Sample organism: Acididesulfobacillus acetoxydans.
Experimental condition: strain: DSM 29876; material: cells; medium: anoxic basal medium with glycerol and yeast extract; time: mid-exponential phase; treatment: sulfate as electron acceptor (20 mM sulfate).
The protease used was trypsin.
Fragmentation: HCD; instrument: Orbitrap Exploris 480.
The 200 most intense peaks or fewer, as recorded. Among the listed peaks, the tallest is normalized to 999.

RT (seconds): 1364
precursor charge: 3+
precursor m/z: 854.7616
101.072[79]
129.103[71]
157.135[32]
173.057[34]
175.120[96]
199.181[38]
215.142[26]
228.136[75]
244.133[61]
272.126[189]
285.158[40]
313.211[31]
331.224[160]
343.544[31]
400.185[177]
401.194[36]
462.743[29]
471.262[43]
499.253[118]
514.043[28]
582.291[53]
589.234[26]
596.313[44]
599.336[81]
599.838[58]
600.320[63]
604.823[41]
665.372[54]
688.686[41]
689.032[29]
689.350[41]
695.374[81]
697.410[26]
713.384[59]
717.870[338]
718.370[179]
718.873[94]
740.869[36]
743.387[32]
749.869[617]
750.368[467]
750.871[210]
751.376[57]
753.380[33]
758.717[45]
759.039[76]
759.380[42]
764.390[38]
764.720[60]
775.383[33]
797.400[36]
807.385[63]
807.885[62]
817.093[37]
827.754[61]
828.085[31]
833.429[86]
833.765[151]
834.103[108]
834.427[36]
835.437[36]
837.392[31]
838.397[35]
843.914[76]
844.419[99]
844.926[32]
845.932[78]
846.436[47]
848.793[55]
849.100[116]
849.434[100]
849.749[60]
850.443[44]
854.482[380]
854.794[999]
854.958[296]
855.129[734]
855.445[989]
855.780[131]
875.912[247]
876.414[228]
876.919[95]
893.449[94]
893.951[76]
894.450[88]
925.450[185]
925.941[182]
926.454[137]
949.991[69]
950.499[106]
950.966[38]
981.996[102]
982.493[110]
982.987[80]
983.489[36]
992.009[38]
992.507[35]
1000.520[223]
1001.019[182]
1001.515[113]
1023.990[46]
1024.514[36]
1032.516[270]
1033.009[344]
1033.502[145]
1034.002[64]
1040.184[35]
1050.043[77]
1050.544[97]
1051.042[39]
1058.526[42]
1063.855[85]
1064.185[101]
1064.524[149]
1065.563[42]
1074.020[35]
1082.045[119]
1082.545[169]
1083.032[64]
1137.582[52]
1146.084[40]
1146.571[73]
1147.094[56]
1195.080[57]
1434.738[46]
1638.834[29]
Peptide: DGVQVTLVHDPENPHFM[+15.9949]ALDRR
Posterior probability: 99%
Modified residues: oxidation on M17
Calculated mass: 2561.2445 Da
From protein: D-alanine--D-alanine ligase (ddl, A0A8S0VXI6)
Measured neutral mass: 2561.263 Da
Residues whose order the peaks leave open: D1-G2, P11-H15, M17-D20
Marked peaks: 101.07 [Imm-Q], 173.06 [b2], 175.12 [y1], 215.14 [internal TL], 228.14 [internal VQ], 244.13 [a3], 272.13 [b3], 285.16 [internal GVQ], 313.21 [y2-H2O], 331.22 [y2], 400.19 [b4], 462.74 [y7(2+)], 471.26 [a5], 499.25 [b5], 582.29 [b6-H2O], 695.37 [b7-H2O], 713.38 [b7], 717.87 [y12-CH4SO(2+)], 718.37 [y12-CH4SO(2+) iso1], 718.87 [y12-CH4SO(2+) iso2], 740.87 [y12-H2O(2+)], 749.87 [y12(2+)], 750.37 [y12(2+) iso1], 750.87 [y12(2+) iso2], 751.38 [y12(2+) iso3], 764.39 [y19(3+)], 764.72 [y19(3+) iso1], 775.38 [y13-CH4SO(2+)], 807.39 [y13(2+)], 807.89 [y13(2+) iso1], 833.43 [precursor-CH4SO(3+)], 833.77 [precursor-CH4SO(3+) iso1], 834.10 [precursor-CH4SO(3+) iso2], 843.91 [y14-CH4SO(2+)], 844.42 [y14-CH4SO(2+) iso1], 844.93 [y14-CH4SO(2+) iso2], 875.91 [y14(2+)], 876.41 [y14(2+) iso1], 876.92 [y14(2+) iso2], 893.45 [b16(2+)], 893.95 [b16(2+) iso1], 894.45 [b16(2+) iso2], 925.45 [y15(2+)], 949.99 [y16-CH4SO(2+)], 950.50 [y16-CH4SO(2+) iso1], 982.00 [y16(2+)], 982.49 [y16(2+) iso1], 982.99 [y16(2+) iso2], 983.49 [y16(2+) iso3], 1000.52 [y17-CH4SO(2+)], 1001.02 [y17-CH4SO(2+) iso1], 1001.52 [y17-CH4SO(2+) iso2], 1023.99 [y17-NH3(2+)], 1032.52 [y17(2+)], 1033.01 [y17(2+) iso1], 1033.50 [y17(2+) iso2], 1034.00 [y17(2+) iso3], 1082.05 [y18(2+)], 1082.55 [y18(2+) iso1], 1137.58 [y19-NH3(2+)], 1146.08 [y19(2+)], 1434.74 [y12-CH4SO]